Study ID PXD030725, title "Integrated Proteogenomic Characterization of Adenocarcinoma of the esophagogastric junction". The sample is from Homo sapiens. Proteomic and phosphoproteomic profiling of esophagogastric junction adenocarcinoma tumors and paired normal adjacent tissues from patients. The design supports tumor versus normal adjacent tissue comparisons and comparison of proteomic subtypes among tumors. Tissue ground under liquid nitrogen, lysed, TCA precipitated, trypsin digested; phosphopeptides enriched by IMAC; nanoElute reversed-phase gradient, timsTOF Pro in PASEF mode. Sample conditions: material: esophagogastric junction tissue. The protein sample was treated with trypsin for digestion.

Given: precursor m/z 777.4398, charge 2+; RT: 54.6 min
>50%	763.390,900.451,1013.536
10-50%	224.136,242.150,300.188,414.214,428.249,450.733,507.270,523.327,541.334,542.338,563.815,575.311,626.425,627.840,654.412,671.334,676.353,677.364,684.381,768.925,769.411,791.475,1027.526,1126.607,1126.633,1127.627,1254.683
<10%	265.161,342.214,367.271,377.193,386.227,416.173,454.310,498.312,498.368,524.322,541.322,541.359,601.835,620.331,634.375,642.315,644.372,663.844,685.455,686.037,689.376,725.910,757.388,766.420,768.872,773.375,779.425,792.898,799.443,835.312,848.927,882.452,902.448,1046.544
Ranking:
1) SVLQLLHSTSDVVR | 99%
Modified residues: none; Molecular formula: C67H116N20O22; Calculated mass: 1552.8573 Da; Matched intensity: 61%; Backbone bonds with an ion: 8 of 13; Source protein: LisH domain-containing protein ARMC9 (ARMC9, Q7Z3E5); Position in protein: 375-388; Species: Homo sapiens; Residues the ladder does not order: S1-V2, S10-R14
Marked peaks:
LQ internal	242.15
b3	300.19
b4	428.25
y8++	450.73
y9++	507.27
b5-H2O	523.33
b5	541.33
y10++	563.82
y5	575.31
a6	626.43
y11++	627.84
b6	654.41
y6	676.35
y12++	684.38
y7	763.39
precursor-NH3++	768.93
b7	791.48
y8-H2O	882.45
y8	900.45
y9	1013.54
y10	1126.63
y11	1254.68